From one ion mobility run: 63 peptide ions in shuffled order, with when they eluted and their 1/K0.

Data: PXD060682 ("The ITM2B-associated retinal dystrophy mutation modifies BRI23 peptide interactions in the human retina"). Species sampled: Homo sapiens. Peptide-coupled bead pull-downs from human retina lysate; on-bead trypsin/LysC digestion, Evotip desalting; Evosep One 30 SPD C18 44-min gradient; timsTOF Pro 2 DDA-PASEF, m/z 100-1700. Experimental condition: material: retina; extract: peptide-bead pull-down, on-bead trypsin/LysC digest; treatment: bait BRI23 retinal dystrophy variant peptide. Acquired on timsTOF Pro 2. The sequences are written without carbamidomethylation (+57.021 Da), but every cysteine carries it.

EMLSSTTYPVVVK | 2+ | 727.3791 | 27.1 min | 1.041
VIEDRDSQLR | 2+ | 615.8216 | 8.4 min | 0.940
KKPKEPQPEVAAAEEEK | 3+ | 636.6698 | 7.9 min | 0.819
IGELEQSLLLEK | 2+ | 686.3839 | 33.4 min | 0.984
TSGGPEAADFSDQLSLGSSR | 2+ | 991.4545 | 28.9 min | 1.160
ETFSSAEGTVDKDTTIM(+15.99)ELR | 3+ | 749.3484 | 30.0 min | 0.929
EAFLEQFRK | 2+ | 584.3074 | 24.3 min | 0.905
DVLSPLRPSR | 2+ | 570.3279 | 19.4 min | 0.903
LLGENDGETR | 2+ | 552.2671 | 10.4 min | 0.864
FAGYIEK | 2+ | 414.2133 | 14.6 min | 0.763
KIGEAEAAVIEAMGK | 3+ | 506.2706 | 31.3 min | 0.836
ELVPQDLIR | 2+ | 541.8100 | 31.4 min | 0.878
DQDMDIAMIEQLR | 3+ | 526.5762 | 33.4 min | 0.778
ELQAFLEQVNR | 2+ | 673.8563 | 32.5 min | 0.967
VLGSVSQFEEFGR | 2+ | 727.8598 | 32.4 min | 1.009
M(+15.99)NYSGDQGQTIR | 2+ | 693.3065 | 11.5 min | 0.956
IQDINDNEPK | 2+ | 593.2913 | 9.5 min | 0.922
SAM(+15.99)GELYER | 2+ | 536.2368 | 17.3 min | 0.860
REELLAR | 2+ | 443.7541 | 10.5 min | 0.802
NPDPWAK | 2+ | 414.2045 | 13.7 min | 0.757
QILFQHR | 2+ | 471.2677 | 13.9 min | 0.826
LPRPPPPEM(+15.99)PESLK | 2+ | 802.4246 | 23.5 min | 1.063
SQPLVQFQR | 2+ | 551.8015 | 20.7 min | 0.874
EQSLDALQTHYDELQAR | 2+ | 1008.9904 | 27.1 min | 1.201
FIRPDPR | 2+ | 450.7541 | 10.3 min | 0.852
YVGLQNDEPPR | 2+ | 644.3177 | 15.7 min | 0.919
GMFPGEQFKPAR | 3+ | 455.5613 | 21.9 min | 0.791
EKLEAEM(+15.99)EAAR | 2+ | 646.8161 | 13.9 min | 0.943
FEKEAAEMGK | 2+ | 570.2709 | 7.8 min | 0.904
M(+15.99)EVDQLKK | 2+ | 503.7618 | 10.4 min | 0.824
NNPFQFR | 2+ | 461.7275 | 23.3 min | 0.801
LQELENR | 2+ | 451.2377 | 9.3 min | 0.792
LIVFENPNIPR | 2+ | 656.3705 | 32.5 min | 0.957
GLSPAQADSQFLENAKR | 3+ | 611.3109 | 24.7 min | 0.867
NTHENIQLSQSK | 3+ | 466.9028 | 8.9 min | 0.757
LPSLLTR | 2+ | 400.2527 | 25.4 min | 0.766
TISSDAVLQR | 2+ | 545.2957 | 15.5 min | 0.883
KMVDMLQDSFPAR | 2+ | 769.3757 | 28.8 min | 1.047
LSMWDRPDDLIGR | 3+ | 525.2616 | 31.7 min | 0.810
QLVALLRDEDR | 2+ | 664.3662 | 24.4 min | 1.005
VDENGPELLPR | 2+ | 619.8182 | 22.0 min | 0.926
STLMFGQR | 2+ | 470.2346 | 20.1 min | 0.813
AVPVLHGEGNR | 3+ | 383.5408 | 10.7 min | 0.757
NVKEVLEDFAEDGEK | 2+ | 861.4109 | 32.8 min | 1.063
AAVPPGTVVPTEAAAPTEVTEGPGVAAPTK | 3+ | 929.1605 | 29.7 min | 1.153
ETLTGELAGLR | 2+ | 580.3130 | 30.9 min | 0.910
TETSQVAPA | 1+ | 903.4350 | 8.6 min | 1.088
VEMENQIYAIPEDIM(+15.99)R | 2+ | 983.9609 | 38.8 min | 1.165
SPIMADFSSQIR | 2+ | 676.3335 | 31.2 min | 0.965
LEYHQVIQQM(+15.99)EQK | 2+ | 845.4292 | 25.2 min | 1.100
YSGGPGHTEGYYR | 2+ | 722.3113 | 9.8 min | 0.980
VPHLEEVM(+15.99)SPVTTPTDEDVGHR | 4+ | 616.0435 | 26.5 min | 0.905
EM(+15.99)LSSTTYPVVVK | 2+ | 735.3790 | 23.1 min | 1.028
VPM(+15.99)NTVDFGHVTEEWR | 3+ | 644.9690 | 32.5 min | 0.894
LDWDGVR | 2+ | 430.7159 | 22.0 min | 0.775
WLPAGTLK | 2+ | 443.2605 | 24.0 min | 0.790
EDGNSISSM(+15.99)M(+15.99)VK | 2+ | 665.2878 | 22.1 min | 0.941
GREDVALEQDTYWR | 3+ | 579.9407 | 24.3 min | 0.825
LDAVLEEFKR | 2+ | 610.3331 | 26.5 min | 0.967
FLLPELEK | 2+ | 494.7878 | 34.7 min | 0.839
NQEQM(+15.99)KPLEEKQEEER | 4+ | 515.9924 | 9.3 min | 0.796
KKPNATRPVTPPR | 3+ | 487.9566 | 5.6 min | 0.794
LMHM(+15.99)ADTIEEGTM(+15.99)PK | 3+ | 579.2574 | 23.7 min | 0.854